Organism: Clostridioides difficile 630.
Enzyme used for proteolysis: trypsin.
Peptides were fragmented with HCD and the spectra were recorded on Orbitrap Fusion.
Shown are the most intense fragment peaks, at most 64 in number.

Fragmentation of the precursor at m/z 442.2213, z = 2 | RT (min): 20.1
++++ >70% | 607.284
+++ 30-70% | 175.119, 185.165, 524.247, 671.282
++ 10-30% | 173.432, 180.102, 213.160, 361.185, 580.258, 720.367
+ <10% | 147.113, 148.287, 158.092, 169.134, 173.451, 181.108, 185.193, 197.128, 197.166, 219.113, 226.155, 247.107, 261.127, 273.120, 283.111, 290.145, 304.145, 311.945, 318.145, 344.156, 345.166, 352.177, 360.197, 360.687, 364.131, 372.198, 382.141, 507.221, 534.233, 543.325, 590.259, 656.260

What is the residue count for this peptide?
Length: 7 residues.

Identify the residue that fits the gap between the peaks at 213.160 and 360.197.
Spacing 147.037 -> methionine (M) with oxidation, residue mass 147.035.

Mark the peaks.
175.119 [y1 +R], 290.145 [y2 +D], 361.185 [y3 +A], 524.247 [y4 +Y], 671.282 [y5 +M(ox)], 213.160 [b2 +VI], 360.197 [b3 +M(ox)], 158.092 [y1-NH3], 273.120 [y2-NH3], 344.156 [y3-NH3], 507.221 [y4-NH3], 607.284 [y5-CH4SO], 720.367 [y6-CH4SO], 185.165 [a2], 261.127 [int(IM(ox))], 382.141 [int(M(ox)YA)]

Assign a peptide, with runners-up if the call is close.
VIM(ox)YADR
Reliability: confident, 99%

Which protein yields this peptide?
UvrABC system protein B (uvrB, Q180R0), residues 547 to 553.